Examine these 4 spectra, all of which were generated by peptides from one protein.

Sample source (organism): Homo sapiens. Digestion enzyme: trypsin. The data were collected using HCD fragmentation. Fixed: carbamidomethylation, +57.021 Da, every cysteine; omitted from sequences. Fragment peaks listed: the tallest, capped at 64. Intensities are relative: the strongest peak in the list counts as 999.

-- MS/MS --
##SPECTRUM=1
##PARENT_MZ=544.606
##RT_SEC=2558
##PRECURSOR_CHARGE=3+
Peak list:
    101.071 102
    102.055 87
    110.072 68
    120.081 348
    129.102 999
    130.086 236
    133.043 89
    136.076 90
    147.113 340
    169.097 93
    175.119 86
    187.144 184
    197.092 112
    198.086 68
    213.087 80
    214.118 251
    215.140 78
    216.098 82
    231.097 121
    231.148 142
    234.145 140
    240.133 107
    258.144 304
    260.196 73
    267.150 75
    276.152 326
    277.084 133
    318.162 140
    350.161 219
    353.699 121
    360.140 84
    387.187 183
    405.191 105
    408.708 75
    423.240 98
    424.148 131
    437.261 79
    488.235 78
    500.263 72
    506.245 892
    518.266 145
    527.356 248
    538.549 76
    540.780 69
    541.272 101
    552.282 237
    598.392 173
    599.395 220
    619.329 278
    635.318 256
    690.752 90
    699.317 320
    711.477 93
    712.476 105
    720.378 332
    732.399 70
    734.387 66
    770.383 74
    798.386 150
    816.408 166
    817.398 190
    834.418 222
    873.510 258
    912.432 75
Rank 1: KFFEM(ox)VNTITEEK
Match probability: 99%
Fragment assignments: {"immonium E": 102.055, "immonium F": 120.081, "y_1-H2O": 129.102, "y_1-NH3": 130.086, "y_1": 147.113, "int. TI-CO": 187.144, "int. NT-H2O": 198.086, "int. TE-H2O": 213.087, "int. VN": 214.118, "int. TI": 215.140, "int. NT": 216.098, "int. TE": 231.097, "y_2-H2O": 258.144, "y_2": 276.152, "int. EM(ox)": 277.084, "b_5++": 350.161, "int. TEE": 360.140, "y_3-H2O": 387.187, "y_7-H2O++": 408.708, "b_3": 423.240, "y_4-H2O": 488.235, "y_4": 506.245, "b_4": 552.282, "y_5": 619.329, "b_5-CH4SO": 635.318, "b_5": 699.317, "y_6": 720.378, "b_6-CH4SO": 734.387, "b_6": 798.386, "y_7-H2O": 816.408, "y_7-NH3": 817.398, "y_7": 834.418, "b_7": 912.432}

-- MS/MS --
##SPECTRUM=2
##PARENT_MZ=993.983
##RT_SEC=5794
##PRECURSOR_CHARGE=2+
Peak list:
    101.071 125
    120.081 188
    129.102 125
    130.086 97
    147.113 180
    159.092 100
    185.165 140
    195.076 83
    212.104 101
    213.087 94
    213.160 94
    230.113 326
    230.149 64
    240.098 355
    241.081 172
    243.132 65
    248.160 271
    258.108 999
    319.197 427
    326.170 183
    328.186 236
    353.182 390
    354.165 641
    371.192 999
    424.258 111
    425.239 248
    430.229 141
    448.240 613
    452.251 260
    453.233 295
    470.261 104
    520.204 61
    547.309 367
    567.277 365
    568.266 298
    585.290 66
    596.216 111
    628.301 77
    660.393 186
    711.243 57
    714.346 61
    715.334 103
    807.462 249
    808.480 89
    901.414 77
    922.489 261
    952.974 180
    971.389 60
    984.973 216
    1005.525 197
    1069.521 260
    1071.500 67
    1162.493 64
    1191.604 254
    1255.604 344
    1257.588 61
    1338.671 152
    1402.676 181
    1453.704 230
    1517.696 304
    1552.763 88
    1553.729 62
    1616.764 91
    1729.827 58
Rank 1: QELVDFWM(ox)DFLVEATK
Match probability: 99%
Fragment assignments: {"a_1": 101.071, "immonium F": 120.081, "y_1-H2O": 129.102, "y_1-NH3": 130.086, "y_1": 147.113, "immonium W": 159.092, "int. LV-CO": 185.165, "int. LV": 213.160, "a_2": 230.113, "y_2-H2O": 230.149, "b_2-H2O": 240.098, "b_2-NH3": 241.081, "int. EL": 243.132, "y_2": 248.160, "b_2": 258.108, "y_3": 319.197, "int. LVD": 328.186, "b_3-H2O": 353.182, "b_3-NH3": 354.165, "b_3": 371.192, "y_4-H2O": 430.229, "y_4": 448.240, "b_4-H2O": 452.251, "b_4-NH3": 453.233, "b_4": 470.261, "y_5": 547.309, "b_5-H2O": 567.277, "b_5-NH3": 568.266, "b_5": 585.290, "int. DFWM(ox)": 596.216, "y_10++": 628.301, "y_6": 660.393, "b_6-H2O": 714.346, "b_6-NH3": 715.334, "y_7": 807.462, "b_7-NH3": 901.414, "y_8": 922.489, "prec-H2O++": 984.973, "y_9-CH4SO": 1005.525, "y_9": 1069.521, "b_9-H2O": 1162.493, "y_10-CH4SO": 1191.604, "y_10": 1255.604, "y_11-CH4SO": 1338.671, "y_11": 1402.676, "y_12-CH4SO": 1453.704, "y_12": 1517.696, "y_13-CH4SO": 1552.763, "y_13": 1616.764}

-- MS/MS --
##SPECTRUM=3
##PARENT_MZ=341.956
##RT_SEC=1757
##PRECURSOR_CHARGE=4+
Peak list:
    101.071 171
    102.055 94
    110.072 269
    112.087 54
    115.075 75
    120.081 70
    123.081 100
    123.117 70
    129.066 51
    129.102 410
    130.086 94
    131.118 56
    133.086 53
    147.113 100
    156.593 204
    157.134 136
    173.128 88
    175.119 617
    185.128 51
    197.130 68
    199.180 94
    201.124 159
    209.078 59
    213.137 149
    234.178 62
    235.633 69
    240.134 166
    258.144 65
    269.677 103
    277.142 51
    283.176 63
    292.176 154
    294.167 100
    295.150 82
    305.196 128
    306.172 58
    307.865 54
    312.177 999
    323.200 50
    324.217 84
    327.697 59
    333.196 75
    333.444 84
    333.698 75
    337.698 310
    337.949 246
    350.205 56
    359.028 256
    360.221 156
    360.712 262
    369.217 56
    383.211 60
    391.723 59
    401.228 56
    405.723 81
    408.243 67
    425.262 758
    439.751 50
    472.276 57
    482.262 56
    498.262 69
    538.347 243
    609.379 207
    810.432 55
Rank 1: KEKELQALLHR
Match probability: 99%
Fragment assignments: {"immonium Q": 101.071, "immonium E": 102.055, "immonium H": 110.072, "immonium R-NH3": 112.087, "y_2++": 156.593, "int. AL-CO": 157.134, "y_1": 175.119, "int. AL": 185.128, "y_3++": 213.137, "b_2-H2O": 240.134, "b_2": 258.144, "y_4++": 269.677, "y_2-H2O": 294.167, "y_2-NH3": 295.150, "y_5++": 305.196, "b_5-NH3++": 306.172, "y_2": 312.177, "prec-NH3++++": 337.698, "prec-NH3++++ 13C": 337.949, "y_6-NH3++": 360.712, "b_3-NH3": 369.217, "b_7-NH3++": 405.723, "y_3": 425.262, "y_4": 538.347, "y_5": 609.379, "b_7-NH3": 810.432}

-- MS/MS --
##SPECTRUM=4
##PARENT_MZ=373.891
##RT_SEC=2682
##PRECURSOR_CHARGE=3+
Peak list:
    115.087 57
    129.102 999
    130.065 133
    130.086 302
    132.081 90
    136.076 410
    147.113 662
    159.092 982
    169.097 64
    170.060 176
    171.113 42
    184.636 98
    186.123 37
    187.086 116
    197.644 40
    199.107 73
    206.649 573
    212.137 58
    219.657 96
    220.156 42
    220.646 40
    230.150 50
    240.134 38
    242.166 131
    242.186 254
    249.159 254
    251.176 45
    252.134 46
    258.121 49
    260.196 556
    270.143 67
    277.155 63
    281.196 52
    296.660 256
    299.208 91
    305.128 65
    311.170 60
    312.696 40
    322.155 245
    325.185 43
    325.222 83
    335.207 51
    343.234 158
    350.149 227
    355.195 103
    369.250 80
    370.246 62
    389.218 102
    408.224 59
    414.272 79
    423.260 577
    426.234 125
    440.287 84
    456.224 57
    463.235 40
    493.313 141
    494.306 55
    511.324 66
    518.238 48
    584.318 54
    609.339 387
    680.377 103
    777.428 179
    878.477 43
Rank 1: LKTPAWYLK
Match probability: 99%
Fragment assignments: {"y_1-H2O": 129.102, "y_1-NH3": 130.086, "immonium Y": 136.076, "y_1": 147.113, "immonium W": 159.092, "int. PA": 169.097, "int. TP-CO": 171.113, "int. TP": 199.107, "int. KT-H2O": 212.137, "b_4++": 220.646, "int. KT": 230.150, "b_2": 242.186, "int. YL-CO": 249.159, "int. TPA-H2O": 252.134, "int. AW": 258.121, "y_2": 260.196, "int. TPA": 270.143, "int. YL": 277.155, "y_4-NH3++": 296.660, "int. WY-CO": 322.155, "b_3-H2O": 325.222, "b_3": 343.234, "int. WY": 350.149, "y_6++": 389.218, "y_3": 423.260, "b_4": 440.287, "int. TPAW": 456.224, "int. WYL": 463.235, "b_5-H2O": 493.313, "b_5": 511.324, "int. PAWY": 518.238, "y_4": 609.339, "y_5": 680.377, "y_6": 777.428, "y_7": 878.477}

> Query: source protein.
Mitogen-activated protein kinase kinase kinase 5 (MAP3K5, Q99683).

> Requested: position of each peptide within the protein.
LKTPAWYLK (504-512), QELVDFWMDFLVEATK (536-551), KFFEMVNTITEEK (645-657), KEKELQALLHR (1262-1272).

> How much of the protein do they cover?
Coverage: 49 of 1374 residues, 4%.